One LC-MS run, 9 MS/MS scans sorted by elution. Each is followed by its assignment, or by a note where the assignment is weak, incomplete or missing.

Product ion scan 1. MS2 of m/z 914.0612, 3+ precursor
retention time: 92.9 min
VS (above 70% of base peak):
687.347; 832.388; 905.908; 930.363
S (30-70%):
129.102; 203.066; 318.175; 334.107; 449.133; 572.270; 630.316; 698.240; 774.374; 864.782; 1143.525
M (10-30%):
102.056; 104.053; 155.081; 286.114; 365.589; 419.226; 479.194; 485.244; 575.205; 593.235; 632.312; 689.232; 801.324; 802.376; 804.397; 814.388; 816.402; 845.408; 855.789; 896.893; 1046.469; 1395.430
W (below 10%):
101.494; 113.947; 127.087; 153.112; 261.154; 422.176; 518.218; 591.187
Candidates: {"ARTS(+79.97)SFAEPGGGGGGGGGGPGGSASGPGGTGGGK": 0.40, "ARTSS(+79.97)FAEPGGGGGGGGGGPGGSASGPGGTGGGK": 0.35, "ART(+79.97)SSFAEPGGGGGGGGGGPGGSASGPGGTGGGK": 0.15}
Localization is not certain.
Assigned peaks, taking the likeliest candidate: 102.056 (imm E), 127.087 (internal-PG-CO), 129.102 (y(1)-H2O), 155.081 (internal-PG), 261.154 (y(3)), 318.175 (y(4)), 419.226 (y(5)), 485.244 (b(5)-H3PO4), 572.270 (y(15)²⁺), 630.316 (y(8)), 632.312 (b(6)-H3PO4), 687.347 (y(9)), 774.374 (y(10)), 801.324 (b(7)), 832.388 (b(8)-H3PO4), 845.408 (y(11)), 896.893 (y(26)-H2O²⁺), 905.908 (y(26)²⁺), 930.363 (b(8)), 1046.469 (y(14)), 1143.525 (y(15))

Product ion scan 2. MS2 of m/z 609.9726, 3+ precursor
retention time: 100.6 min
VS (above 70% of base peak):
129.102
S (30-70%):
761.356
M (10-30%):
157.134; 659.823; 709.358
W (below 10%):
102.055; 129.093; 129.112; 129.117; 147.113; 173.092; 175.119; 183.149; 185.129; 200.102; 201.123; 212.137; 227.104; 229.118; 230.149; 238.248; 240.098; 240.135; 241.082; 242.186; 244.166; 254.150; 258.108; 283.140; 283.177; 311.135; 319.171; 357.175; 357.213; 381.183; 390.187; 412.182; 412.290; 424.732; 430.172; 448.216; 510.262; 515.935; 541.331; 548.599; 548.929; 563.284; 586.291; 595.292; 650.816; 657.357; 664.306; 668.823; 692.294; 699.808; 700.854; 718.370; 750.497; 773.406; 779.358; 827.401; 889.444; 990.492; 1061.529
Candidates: {"AIKVEQATKPS(+79.97)FESGR": 0.99}
Explained intensity: 53% | Residues the ladder does not order: K3-V4, Q6-K9, P10-S11, S14-G15
Assigned peaks: 102.055 (imm E), 129.112 (imm R), 157.134 (a(2)), 173.092 (internal-AT), 175.119 (y(1)), 185.129 (b(2)), 200.102 (internal-QA), 201.123 (internal-VE-CO), 212.137 (internal-TK-H2O), 229.118 (internal-VE), 230.149 (internal-TK), 240.098 (internal-EQ-H2O), 242.186 (internal-IK), 258.108 (internal-EQ), 319.171 (y(3)), 357.175 (internal-VEQ), 357.213 (internal-KVE), 381.183 (y(7)-H3PO4²⁺), 412.290 (b(4)), 430.172 (y(7)²⁺), 448.216 (y(4)), 541.331 (b(5)), 548.599 (y(14)³⁺), 586.291 (y(15)³⁺), 595.292 (y(5)), 659.823 (y(12)-H3PO4²⁺), 664.306 (y(6)-H3PO4), 699.808 (y(12)-H2O²⁺), 709.358 (y(13)-H3PO4²⁺), 761.356 (y(7)-H3PO4), 773.406 (y(14)-H3PO4²⁺), 827.401 (b(15)²⁺), 889.444 (y(8)-H3PO4), 990.492 (y(9)-H3PO4), 1061.529 (y(10)-H3PO4)

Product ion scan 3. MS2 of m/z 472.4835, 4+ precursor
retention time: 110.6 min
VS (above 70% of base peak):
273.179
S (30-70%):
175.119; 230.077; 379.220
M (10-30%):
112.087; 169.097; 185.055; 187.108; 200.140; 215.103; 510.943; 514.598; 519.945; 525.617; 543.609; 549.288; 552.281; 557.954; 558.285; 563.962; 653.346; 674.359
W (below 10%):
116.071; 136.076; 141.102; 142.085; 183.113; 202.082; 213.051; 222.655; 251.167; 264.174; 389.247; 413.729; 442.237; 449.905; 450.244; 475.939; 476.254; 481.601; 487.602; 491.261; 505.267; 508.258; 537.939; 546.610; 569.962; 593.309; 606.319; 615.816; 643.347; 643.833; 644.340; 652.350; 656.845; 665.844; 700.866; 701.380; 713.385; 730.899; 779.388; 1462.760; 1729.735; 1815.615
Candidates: {"VDNLTYRTS(+79.97)PDTLRR": 0.95}
Explained intensity: 46% | Residues the ladder does not order: V1-D2, N3-S9, P10-D11, L13-R14
Assigned peaks: 112.087 (imm R-NH3), 136.076 (imm Y), 175.119 (y(1)), 187.108 (a(2)), 202.082 (internal-DN-CO), 215.103 (b(2)), 222.655 (y(3)²⁺), 230.077 (internal-DN), 264.174 (y(4)-H2O²⁺), 273.179 (y(4)²⁺), 379.220 (y(6)²⁺), 413.729 (y(7)-H3PO4²⁺), 643.347 (y(5)-NH3), 674.359 (y(11)-H3PO4²⁺), 730.899 (y(12)-H3PO4²⁺)

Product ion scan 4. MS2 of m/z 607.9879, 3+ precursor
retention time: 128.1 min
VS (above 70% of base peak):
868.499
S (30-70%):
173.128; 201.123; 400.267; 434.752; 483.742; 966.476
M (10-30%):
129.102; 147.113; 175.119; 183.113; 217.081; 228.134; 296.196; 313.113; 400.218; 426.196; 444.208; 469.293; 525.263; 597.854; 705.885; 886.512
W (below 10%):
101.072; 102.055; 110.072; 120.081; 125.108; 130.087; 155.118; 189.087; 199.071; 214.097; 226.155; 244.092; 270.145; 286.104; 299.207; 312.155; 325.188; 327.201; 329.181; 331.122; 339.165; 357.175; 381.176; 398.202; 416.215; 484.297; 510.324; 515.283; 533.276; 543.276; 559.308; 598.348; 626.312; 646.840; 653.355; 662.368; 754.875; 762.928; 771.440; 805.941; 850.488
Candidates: {"LSLSEGGLVPSSKS(+79.97)PKR": 0.95}
Explained intensity: 72% | Residues the ladder does not order: L1-S2, S4-E5, G6-L8, P10-S14, P15-K16
Assigned peaks: 102.055 (imm E), 173.128 (a(2)), 175.119 (y(1)), 183.113 (b(2)-H2O), 189.087 (internal-SE-CO), 199.071 (internal-SE-H2O), 201.123 (b(2)), 217.081 (internal-SE), 226.155 (internal-PK), 228.134 (internal-GGL), 244.092 (internal-EGG), 296.196 (b(3)-H2O), 327.201 (internal-GGLV), 331.122 (internal-SEGG), 357.175 (internal-EGGL), 400.218 (internal-PSSK), 400.267 (y(3)), 434.752 (y(8)-H3PO4²⁺), 469.293 (y(4)-H3PO4), 483.742 (y(8)²⁺), 533.276 (y(9)²⁺), 597.854 (y(12)-H3PO4²⁺), 626.312 (b(7)-H2O), 646.840 (y(12)²⁺), 662.368 (y(13)-H3PO4²⁺), 705.885 (y(14)-H3PO4²⁺), 754.875 (y(14)²⁺), 771.440 (y(7)-H3PO4), 805.941 (y(16)-H3PO4²⁺), 868.499 (y(8)-H3PO4), 966.476 (y(8))

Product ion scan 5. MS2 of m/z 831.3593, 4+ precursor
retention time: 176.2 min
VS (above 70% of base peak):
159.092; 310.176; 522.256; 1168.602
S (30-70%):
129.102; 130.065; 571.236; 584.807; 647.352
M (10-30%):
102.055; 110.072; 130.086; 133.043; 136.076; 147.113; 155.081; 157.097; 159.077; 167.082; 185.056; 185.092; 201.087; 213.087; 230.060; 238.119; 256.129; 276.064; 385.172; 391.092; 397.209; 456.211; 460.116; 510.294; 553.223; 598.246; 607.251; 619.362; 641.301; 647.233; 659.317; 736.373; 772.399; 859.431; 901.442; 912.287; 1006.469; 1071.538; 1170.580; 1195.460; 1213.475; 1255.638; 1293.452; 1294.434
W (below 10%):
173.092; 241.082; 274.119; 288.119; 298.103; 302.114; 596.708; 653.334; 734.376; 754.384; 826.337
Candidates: {"C(+57.02)DDS(+79.97)PRTPSNTPSAEADWSPGLELHPDYK": 0.85, "C(+57.02)DDSPRT(+79.97)PSNTPSAEADWSPGLELHPDYK": 0.10}
Localization is not certain.
Explained intensity: 85% | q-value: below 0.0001 | Residues the ladder does not order: C1-D2, S4-T7, P8-T11, P12-W18, G21-L22, P26-D27
Assigned peaks, taking the likeliest candidate: 102.055 (imm E), 110.072 (imm H), 129.102 (y(1)-H2O), 130.086 (y(1)-NH3), 133.043 (a(1)), 136.076 (imm Y), 147.113 (y(1)), 155.081 (internal-PG), 157.097 (internal-PS-CO), 159.077 (internal-SA), 159.092 (imm W), 167.082 (internal-PS-H2O), 173.092 (internal-AE-CO), 185.092 (internal-PS), 201.087 (internal-AE), 213.087 (internal-PD), 238.119 (internal-PSA-H2O), 256.129 (internal-PSA), 274.119 (internal-WS), 276.064 (b(2)), 288.119 (internal-SAE), 302.114 (internal-DW), 310.176 (y(2)), 385.172 (internal-PSAE), 391.092 (b(3)), 397.209 (internal-PGLE), 456.211 (internal-PSAEA), 460.116 (b(4)-H3PO4), 510.294 (internal-PGLEL), 522.256 (y(4)), 571.236 (internal-PSAEAD), 584.807 (y(10)²⁺), 596.708 (b(10)-H2O²⁺), 607.251 (b(11)-H3PO4²⁺), 641.301 (y(5)-H2O), 647.233 (b(11)-H2O²⁺), 647.352 (internal-PGLELH), 653.334 (internal-PRTPSN), 659.317 (y(5)), 754.384 (y(6)-H2O), 772.399 (y(6)), 901.442 (y(7)), 912.287 (b(7)), 1006.469 (y(18)²⁺), 1071.538 (y(9)), 1168.602 (y(10)), 1213.475 (b(11)-H3PO4), 1255.638 (y(11)), 1293.452 (b(11)-H2O), 1294.434 (b(11)-NH3)

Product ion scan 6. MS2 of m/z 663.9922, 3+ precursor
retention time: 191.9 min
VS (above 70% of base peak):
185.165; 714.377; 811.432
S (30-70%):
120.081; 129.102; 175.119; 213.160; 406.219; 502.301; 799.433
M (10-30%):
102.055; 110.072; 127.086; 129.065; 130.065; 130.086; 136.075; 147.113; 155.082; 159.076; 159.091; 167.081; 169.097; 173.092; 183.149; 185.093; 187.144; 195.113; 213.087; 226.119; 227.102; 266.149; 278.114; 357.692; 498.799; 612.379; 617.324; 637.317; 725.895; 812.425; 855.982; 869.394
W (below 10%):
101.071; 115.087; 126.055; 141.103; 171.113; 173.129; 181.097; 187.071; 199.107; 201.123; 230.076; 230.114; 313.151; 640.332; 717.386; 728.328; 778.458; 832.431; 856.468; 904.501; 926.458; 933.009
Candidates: {"VLAGETLS(+79.97)VNDPPDVLDR": 0.75, "VLAGET(+79.97)LSVNDPPDVLDR": 0.15}
Localization is not certain.
Assigned peaks, taking the likeliest candidate: 101.071 (internal-AG-CO), 102.055 (imm E), 129.065 (internal-AG), 159.076 (internal-GE-CO), 175.119 (y(1)), 185.093 (internal-DP-CO), 185.165 (a(2)), 187.071 (internal-GE), 195.113 (internal-PP), 213.087 (internal-DP), 213.160 (b(2)), 230.076 (internal-ND), 357.692 (y(6)²⁺), 406.219 (y(7)²⁺), 502.301 (y(4)), 617.324 (y(5)), 637.317 (internal-PPDVLD), 714.377 (y(6)), 811.432 (y(7)), 926.458 (y(8))

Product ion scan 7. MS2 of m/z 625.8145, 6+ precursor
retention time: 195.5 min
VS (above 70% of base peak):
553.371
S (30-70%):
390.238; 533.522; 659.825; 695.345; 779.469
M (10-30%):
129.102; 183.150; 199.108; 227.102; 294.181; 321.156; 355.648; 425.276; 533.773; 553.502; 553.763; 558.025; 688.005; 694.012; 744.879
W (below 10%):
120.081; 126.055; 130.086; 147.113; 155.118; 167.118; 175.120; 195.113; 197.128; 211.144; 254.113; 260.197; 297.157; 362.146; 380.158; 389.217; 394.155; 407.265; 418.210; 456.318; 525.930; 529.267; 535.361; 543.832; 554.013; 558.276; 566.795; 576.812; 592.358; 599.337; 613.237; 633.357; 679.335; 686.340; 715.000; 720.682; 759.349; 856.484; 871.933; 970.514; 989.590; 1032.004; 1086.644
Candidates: {"KPSKYPLC(+57.02)SADAAVSTT(+79.97)PPGS(+79.97)PPPPPPLPEPPVLK": 0.55, "KPSKYPLC(+57.02)SADAAVST(+79.97)TPPGS(+79.97)PPPPPPLPEPPVLK": 0.10, "KPSKYPLC(+57.02)SADAAVS(+79.97)TTPPGS(+79.97)PPPPPPLPEPPVLK": 0.05, "KPSKYPLC(+57.02)SADAAVST(+79.97)T(+79.97)PPGSPPPPPPLPEPPVLK": 0.05, "something unlisted": 0.25}
Localization is not certain.
Assigned peaks, taking the likeliest candidate: 129.102 (y(1)-H2O), 130.086 (y(1)-NH3), 147.113 (y(1)), 167.118 (internal-PP-CO), 183.150 (internal-PL-CO), 195.113 (internal-PP), 197.128 (internal-PV), 199.108 (internal-PE-CO), 211.144 (internal-PL), 227.102 (internal-PE), 260.197 (y(2)), 294.181 (internal-PPV), 389.217 (internal-KYP), 390.238 (y(7)²⁺), 407.265 (internal-PPVL), 456.318 (y(4)), 525.930 (b(15)³⁺), 543.832 (y(10)²⁺), 553.371 (y(5)), 558.276 (b(10)-NH3²⁺), 566.795 (b(10)²⁺), 592.358 (y(11)²⁺), 613.237 (internal-PPGS(+79.97)PP), 633.357 (internal-PEPPVL), 659.825 (b(12)²⁺), 686.340 (b(13)-H2O²⁺), 695.345 (b(13)²⁺), 744.879 (b(14)²⁺), 779.469 (y(7)), 1086.644 (y(10))

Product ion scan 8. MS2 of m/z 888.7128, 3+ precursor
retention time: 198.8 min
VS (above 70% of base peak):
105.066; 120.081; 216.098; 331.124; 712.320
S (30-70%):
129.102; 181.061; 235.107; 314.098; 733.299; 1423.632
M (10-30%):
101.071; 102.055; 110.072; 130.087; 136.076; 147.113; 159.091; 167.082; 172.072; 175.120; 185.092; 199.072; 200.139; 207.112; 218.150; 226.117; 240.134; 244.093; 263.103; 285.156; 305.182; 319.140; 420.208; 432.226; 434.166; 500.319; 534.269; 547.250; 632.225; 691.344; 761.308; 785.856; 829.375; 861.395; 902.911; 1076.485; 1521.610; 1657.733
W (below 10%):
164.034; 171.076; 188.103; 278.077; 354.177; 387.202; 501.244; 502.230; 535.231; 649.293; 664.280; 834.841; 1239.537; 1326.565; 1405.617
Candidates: {"SQDFGNLFSFPSYSQKS(+79.97)EDDSAK": 0.98}
Explained intensity: 78% | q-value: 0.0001 | Residues the ladder does not order: S1-Q2, F4-S9, P11-S17
Assigned peaks: 101.071 (imm Q), 102.055 (imm E), 120.081 (imm F), 129.102 (y(1)-H2O), 130.087 (y(1)-NH3), 136.076 (imm Y), 147.113 (y(1)), 167.082 (internal-PS-H2O), 172.072 (internal-GN), 185.092 (internal-PS), 188.103 (a(2)), 199.072 (b(2)-NH3), 200.139 (y(2)-H2O), 207.112 (internal-FS-CO), 216.098 (b(2)), 218.150 (y(2)), 235.107 (internal-FS), 244.093 (internal-QD), 263.103 (internal-DF), 285.156 (internal-GNL), 305.182 (y(3)), 314.098 (b(3)-NH3), 319.140 (internal-FGN), 331.124 (b(3)), 420.208 (y(4)), 432.226 (internal-FGNL), 434.166 (internal-DFGN), 535.231 (y(5)), 632.225 (b(6)-NH3), 664.280 (y(6)), 691.344 (internal-PSYSQK), 712.320 (y(13)-H3PO4²⁺), 733.299 (y(7)-H3PO4), 761.308 (y(13)²⁺), 785.856 (y(14)-H3PO4²⁺), 829.375 (y(15)-H3PO4²⁺), 834.841 (y(14)²⁺), 861.395 (y(8)-H3PO4), 902.911 (y(16)-H3PO4²⁺), 1076.485 (y(10)-H3PO4), 1239.537 (y(11)-H3PO4), 1423.632 (y(13)-H3PO4), 1521.610 (y(13)), 1657.733 (y(15)-H3PO4)

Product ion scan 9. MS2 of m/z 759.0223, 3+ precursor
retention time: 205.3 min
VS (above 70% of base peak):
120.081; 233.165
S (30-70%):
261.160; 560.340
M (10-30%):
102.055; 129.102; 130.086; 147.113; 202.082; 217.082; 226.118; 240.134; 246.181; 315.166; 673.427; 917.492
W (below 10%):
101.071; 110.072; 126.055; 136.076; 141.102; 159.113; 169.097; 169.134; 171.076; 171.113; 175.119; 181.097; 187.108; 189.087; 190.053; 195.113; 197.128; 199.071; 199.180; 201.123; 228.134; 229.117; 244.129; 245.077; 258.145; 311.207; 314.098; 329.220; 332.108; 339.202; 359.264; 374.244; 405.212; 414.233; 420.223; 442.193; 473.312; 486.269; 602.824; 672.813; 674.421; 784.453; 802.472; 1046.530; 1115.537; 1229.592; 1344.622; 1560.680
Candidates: {"FIIGSVSEDNS(+79.97)EDEISNLVK": 0.80, "something unlisted": 0.20}
Assigned peaks: 102.055 (imm E), 120.081 (imm F), 129.102 (y(1)-H2O), 130.086 (y(1)-NH3), 147.113 (y(1)), 159.113 (internal-SV-CO), 169.097 (internal-SV-H2O), 171.113 (internal-IG), 187.108 (internal-SV), 189.087 (internal-SE-CO), 199.071 (internal-SE-H2O), 201.123 (internal-IS), 202.082 (internal-SN), 217.082 (internal-SE), 226.118 (internal-GSV-H2O), 228.134 (internal-NL), 233.165 (a(2)), 240.134 (internal-IGS-H2O), 244.129 (internal-GSV), 245.077 (internal-ED), 246.181 (y(2)), 258.145 (internal-IGS), 261.160 (b(2)), 314.098 (internal-SED-H2O), 315.166 (internal-ISN), 332.108 (internal-SED), 359.264 (y(3)), 374.244 (b(3)), 414.233 (internal-SNLV), 473.312 (y(4)), 560.340 (y(5)), 672.813 (y(12)-H3PO4²⁺), 673.427 (y(6)), 784.453 (y(7)-H2O), 802.472 (y(7)), 917.492 (y(8)), 1046.530 (y(9)), 1229.592 (y(11)-H3PO4), 1344.622 (y(12)-H3PO4)

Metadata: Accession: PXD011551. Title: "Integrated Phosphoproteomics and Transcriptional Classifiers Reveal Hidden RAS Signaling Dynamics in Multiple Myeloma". The specimen is from Homo sapiens. Experimental condition: health: multiple myeloma; strain: AMO-1; extract: phosphopeptide enrichment (Fe3+-IMAC). Protease: trypsin. Tandem mass spectra were obtained on Q Exactive Plus by means of HCD fragmentation.